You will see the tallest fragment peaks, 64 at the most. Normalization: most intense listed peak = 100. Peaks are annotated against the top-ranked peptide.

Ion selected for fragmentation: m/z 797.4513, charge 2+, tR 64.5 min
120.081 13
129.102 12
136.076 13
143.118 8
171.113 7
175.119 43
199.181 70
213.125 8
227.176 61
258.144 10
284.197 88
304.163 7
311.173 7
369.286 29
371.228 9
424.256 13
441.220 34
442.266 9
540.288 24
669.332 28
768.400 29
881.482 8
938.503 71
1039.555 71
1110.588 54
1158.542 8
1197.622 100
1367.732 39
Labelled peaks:
175.119  y1 +R
304.163  y2 +E
441.220  y3 +H
540.288  y4 +V
669.332  y5 +E
768.400  y6 +V
881.482  y7 +L
938.503  y8 +G
1039.555  y9 +T
1110.588  y10 +A
1197.622  y11 +S
1367.732  y13 +GL
227.176  b2 +LL
284.197  b3 +G
199.181  a2
143.118  LG-28 internal
171.113  LG internal
258.144  GLS internal
371.228  LGLS internal
Ranking:
1) LLGLSATGLVEVHER, probability 99%
Theoretical neutral mass: 1592.8886 Da | Bond coverage: 13 of 14 | Neutral mass: 1592.888 Da

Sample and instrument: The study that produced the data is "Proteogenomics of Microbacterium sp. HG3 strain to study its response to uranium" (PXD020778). Derived from Microbacterium sp. Recorded for this sample: strain: HG3. The protein sample was treated with trypsin for digestion. Acquisition was done on Q Exactive HF.